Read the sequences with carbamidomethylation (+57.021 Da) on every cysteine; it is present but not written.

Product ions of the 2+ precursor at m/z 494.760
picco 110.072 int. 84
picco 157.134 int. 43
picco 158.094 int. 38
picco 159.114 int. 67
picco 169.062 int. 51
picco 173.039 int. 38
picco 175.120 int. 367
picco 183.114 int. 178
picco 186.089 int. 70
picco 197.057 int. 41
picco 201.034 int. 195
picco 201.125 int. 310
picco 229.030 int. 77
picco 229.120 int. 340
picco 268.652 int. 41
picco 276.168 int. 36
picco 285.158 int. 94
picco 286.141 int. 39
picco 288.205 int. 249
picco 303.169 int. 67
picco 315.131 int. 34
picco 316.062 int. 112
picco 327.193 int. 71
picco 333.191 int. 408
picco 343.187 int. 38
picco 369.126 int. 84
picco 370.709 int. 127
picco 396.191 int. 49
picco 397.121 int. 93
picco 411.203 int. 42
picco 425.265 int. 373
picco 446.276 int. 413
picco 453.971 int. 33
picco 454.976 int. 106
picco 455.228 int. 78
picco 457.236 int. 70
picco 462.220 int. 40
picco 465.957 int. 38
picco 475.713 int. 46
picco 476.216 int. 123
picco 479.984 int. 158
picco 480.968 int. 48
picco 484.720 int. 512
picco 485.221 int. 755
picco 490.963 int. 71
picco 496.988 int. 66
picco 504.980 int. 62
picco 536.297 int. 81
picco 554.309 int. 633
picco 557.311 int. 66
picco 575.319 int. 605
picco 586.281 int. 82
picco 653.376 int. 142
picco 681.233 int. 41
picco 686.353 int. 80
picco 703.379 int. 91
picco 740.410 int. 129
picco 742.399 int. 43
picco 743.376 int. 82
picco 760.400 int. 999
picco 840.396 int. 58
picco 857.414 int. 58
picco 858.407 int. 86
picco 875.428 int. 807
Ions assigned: y1 175.12 | y2 276.17 | y3 333.19 | y4 446.28 | y5 575.32 | y6 703.38 | y7 760.40 | y8 875.43 | b2 229.12 | b3 286.14 | y1-NH3 158.09 | y5-H2O 557.31 | y6-NH3 686.35 | y6-H2O++ 343.19 | y7-NH3 743.38 | y8-H2O 857.41 | y8-NH3 858.41 | b4-H2O 396.19 | a2 201.13 | internal GQ 186.09 | internal GQE 315.13
Call: LDGQELGTR (0.99)
Theoretical neutral mass: 987.4985 Da | Explained intensity: 48% | Measured neutral mass: 987.505 Da

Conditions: Organism of origin: Homo sapiens. Fragmentation method: HCD.